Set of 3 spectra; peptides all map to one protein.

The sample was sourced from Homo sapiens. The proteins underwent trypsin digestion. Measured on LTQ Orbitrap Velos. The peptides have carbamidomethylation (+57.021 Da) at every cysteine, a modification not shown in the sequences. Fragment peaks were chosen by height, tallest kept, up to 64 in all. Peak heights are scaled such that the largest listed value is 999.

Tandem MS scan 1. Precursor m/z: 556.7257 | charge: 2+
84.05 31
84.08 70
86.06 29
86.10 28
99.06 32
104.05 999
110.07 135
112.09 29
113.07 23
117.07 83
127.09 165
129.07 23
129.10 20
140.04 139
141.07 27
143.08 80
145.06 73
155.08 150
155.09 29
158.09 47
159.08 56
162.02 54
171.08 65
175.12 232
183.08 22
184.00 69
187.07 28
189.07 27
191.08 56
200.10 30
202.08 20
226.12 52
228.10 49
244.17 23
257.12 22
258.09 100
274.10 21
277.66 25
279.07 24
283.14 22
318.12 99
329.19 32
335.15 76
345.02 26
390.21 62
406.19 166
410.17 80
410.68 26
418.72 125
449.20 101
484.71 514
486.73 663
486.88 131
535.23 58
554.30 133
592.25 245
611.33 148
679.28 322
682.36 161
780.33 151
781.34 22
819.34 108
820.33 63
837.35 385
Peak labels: {"y1 +R": 175.12, "y2 +C": 335.15, "y3 +A": 406.19, "y4 +E": 535.23, "y5 +G": 592.25, "y6 +S": 679.28, "y7 +T": 780.33, "y8 +G": 837.35, "b2 +GS": 145.06, "y1-NH3": 158.09, "y2-NH3": 318.12, "y8-H2O": 819.34, "y8-H2O++": 410.17, "b3-H2O": 258.09, "a2": 117.07, "int. GT-H2O": 141.07, "int. GT": 159.08, "int. GE": 187.07, "int. MG": 189.07, "int. SGE": 274.10, "imm(E-H2O)": 84.05, "imm(M)": 104.05, "imm(R-NH3)": 112.09}
Putative peptide: GSMGTSGEACR
P(correct): 99%
Close rivals: -

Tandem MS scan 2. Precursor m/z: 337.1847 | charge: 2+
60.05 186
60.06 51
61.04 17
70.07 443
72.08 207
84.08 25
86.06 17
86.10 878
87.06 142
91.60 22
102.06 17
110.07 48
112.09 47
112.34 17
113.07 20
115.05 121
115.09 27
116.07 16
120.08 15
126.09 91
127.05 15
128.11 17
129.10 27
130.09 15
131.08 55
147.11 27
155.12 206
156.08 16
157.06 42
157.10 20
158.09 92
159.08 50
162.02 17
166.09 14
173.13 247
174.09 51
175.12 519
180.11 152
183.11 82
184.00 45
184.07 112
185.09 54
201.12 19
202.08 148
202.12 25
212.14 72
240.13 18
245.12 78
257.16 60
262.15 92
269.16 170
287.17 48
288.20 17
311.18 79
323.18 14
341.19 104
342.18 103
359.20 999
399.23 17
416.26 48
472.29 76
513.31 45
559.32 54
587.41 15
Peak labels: {"y1 +R": 175.12, "y2 +S": 262.15, "y3 +P": 359.20, "y4 +L": 472.29, "y5 +S": 559.32, "b2 +GG": 115.05, "b3 +S": 202.08, "y1-NH3": 158.09, "y2-NH3": 245.12, "y3-H2O": 341.19, "y3-NH3": 342.18, "b3-H2O": 184.07, "a2": 87.06, "a3": 174.09, "int. PS-CO": 157.10, "int. SL-CO": 173.13, "int. SL-H2O": 183.11, "int. PS": 185.09, "int. SL": 201.12, "imm(S)": 60.05, "imm(P)": 70.07, "imm(L/I)": 86.10, "imm(R-NH3)": 112.09}
Putative peptide: GGSLPSR
P(correct): 99%
Close rivals: -

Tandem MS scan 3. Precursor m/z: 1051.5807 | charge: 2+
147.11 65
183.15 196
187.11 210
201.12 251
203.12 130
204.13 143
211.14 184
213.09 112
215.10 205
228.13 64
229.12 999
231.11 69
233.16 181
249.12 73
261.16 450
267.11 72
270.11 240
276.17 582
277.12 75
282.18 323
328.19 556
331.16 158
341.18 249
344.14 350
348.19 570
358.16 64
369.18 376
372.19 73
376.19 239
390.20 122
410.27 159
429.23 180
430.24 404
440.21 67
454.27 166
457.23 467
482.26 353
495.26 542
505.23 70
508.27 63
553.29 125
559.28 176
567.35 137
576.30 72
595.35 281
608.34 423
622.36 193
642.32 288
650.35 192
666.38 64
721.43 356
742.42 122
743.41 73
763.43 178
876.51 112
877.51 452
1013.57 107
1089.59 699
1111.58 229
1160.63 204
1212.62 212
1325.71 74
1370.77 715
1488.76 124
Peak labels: {"y1 +K": 147.11, "y2 +G": 204.13, "y3 +G": 261.16, "y4 +S": 348.19, "y5 +F": 495.26, "y6 +L": 608.34, "y7 +L": 721.43, "y9 +GV": 877.51, "y11 +PD": 1089.59, "y12 +A": 1160.63, "y14 +PL": 1370.77, "b2 +LD": 229.12, "b3 +V": 328.19, "b4 +E": 457.23, "b9": 1013.57, "y2-NH3": 187.11, "y4-NH3": 331.16, "a2": 201.12, "a4": 429.23, "int. PL-CO": 183.15, "int. PL": 211.14, "int. PD": 213.09, "int. DV": 215.10, "int. EF-CO": 249.12, "int. PDG": 270.11, "int. FK": 276.17, "int. EF": 277.12, "int. PLA": 282.18, "int. DVE": 344.14, "int. PDGV": 369.18, "int. VEF": 376.19, "int. KPLA": 410.27, "int. PDGVL": 482.26, "int. PDGVLL": 595.35}
Putative peptide: LDVEFKPLAPDGVLLFSGGK
P(correct): 99%
Close rivals: -

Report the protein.
Basement membrane-specific heparan sulfate proteoglycan core protein (HSPG2, P98160).